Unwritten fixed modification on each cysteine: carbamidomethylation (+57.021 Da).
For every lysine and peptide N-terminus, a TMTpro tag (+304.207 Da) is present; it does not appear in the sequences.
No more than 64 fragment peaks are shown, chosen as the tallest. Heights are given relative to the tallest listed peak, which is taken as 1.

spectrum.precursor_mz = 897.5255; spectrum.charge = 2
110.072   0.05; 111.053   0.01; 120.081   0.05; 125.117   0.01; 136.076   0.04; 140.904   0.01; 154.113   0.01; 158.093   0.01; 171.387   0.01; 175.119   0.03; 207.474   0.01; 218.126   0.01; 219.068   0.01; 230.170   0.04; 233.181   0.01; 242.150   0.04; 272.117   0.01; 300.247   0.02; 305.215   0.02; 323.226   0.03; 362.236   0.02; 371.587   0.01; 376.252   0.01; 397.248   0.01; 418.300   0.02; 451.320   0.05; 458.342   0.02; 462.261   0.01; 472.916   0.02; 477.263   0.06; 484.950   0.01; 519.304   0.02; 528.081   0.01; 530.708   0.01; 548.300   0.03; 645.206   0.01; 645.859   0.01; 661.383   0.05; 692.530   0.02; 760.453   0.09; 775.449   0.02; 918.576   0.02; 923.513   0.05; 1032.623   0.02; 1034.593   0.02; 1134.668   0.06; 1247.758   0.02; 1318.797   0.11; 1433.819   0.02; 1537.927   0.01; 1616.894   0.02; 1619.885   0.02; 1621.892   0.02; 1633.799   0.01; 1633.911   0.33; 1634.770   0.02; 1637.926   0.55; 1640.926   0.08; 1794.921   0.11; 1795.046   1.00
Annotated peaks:
136.076	immonium Y
158.093	y1-NH3
175.119	y1
305.215	tag ion
362.236	b1
477.263	b2
548.300	b3
661.383	b4
760.453	b5
923.513	b6
1034.593	y9
Peptide call: GDAIVYILQLATGR (prob. 90%)
Mods: only the fixed ones | Elemental formula: C75[13C]7H137N19[15N]2O23 | Precursor mass error: -0.4 ppm | Share of listed intensity explained: 12% | Cleavages seen: 7 of 13 | Protein: Fibronectin type-III domain-containing protein 3A (FNDC3A, A0A9F5IV90) | Protein positions: 1080-1093 | Organism: Python bivittatus | Precursor neutral mass: 1793.036 Da | Order taken from the database: I7-G13

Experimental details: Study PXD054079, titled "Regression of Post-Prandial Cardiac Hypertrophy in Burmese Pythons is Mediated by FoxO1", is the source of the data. The sample was sourced from Python bivittatus. Sample details: material: heart ventricle tissue; mixed: pooled feeding timepoints (TMT multiplex). Proteins were proteolysed with trypsin. Instrument for these spectra: Q Exactive HF-X. The peak lists were processed by MaxQuant, which moves fragments of known charge to their 1+ m/z.